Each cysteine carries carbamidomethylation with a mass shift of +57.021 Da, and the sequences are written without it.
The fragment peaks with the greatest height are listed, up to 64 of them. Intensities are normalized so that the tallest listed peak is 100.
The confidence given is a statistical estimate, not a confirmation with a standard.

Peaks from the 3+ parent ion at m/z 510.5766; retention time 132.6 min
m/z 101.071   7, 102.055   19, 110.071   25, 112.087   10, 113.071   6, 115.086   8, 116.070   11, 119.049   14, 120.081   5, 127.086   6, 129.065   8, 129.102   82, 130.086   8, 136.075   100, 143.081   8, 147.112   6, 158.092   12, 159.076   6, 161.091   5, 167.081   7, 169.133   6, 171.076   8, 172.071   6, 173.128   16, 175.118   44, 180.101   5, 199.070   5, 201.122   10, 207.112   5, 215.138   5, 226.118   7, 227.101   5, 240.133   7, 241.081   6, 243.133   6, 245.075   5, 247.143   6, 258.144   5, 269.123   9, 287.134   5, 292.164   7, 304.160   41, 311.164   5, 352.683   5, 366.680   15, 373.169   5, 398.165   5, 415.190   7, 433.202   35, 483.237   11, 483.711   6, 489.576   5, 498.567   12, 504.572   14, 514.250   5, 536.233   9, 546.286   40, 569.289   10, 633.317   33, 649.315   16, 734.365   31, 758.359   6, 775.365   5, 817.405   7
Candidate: YKEDLM[+15.9949]TSLEER [98%]
Elemental formula: C64H104N16O25S | Calculated mass: 1528.7079 Da | Precursor mass error: +0.0 ppm | Backbone bonds with an ion: 9 of 11 | Protein: Bm3738 (Bm1_42885, A0A0H5S9V5) | Residues: 76-87 | Taxon: Brugia malayi | Precursor neutral mass: 1528.708 Da | Residues the ladder does not order: Y1-K2, E3-D4
Peak annotations: [(136.075, "imm(Y)"), (175.118, "y1"), (304.160, "y2"), (546.286, "y4"), (433.202, "y3"), (633.317, "y5"), (734.365, "y6"), (102.055, "imm(E)"), (649.315, "b5"), (173.128, "int SL-CO"), (504.572, "parent-H2O³⁺"), (158.092, "y1-NH3"), (112.087, "imm(R-NH3)"), (201.122, "int SL"), (536.233, "b4"), (292.164, "b2"), (415.190, "y3-H2O"), (817.405, "y7-CH4SO"), (240.133, "int KE-H2O"), (243.133, "int LE"), (483.711, "b8-H2O²⁺"), (287.134, "y2-NH3"), (215.138, "int LE-CO"), (245.075, "int ED"), (373.169, "int KED"), (258.144, "int KE")]

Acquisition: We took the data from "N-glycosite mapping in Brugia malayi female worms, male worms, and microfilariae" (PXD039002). This one is from Brugia malayi. Sample conditions: material: whole worms; time: adult male; treatment: PNGase F deglycosylation in 18O water; extract: total tryptic peptides (no enrichment). The digesting enzyme was trypsin. Instrument used: Q Exactive.